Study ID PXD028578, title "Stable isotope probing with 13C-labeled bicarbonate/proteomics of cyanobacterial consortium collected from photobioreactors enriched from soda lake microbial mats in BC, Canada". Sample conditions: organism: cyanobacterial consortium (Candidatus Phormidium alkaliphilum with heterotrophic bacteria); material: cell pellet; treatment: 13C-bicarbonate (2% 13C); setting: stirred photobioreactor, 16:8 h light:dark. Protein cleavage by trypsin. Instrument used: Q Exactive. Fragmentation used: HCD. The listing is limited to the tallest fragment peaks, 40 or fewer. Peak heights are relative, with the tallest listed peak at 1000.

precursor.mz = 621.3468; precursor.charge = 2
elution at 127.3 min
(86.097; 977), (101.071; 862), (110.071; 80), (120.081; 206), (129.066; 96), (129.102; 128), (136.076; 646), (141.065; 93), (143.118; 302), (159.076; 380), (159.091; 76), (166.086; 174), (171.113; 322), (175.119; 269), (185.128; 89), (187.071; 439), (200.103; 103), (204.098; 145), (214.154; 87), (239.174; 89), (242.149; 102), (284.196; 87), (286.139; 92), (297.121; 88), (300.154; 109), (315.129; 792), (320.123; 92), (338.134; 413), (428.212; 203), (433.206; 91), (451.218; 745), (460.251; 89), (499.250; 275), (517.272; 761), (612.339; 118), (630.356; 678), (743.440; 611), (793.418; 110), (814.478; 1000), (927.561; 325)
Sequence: DAQIAIIPSASR 99%
Formula: C53H92N16O18; Calculated mass: 1240.6776 Da; Matched intensity: 66%; Neutral mass: 1240.679 Da; Order not shown by the fragments: D1-A2, P8-S11
Peaks accounted for: 86.097 imm. L/I; 101.071 imm. Q; 159.076 a2; 175.119 y1; 185.128 int IA; 187.071 b2; 200.103 int AQ; 214.154 int QI-CO; 242.149 int QI; 297.121 b3-H2O; 315.129 b3; 428.212 b4; 499.250 b5; 517.272 y5; 612.339 b6; 630.356 y6; 743.440 y7; 814.478 y8; 927.561 y9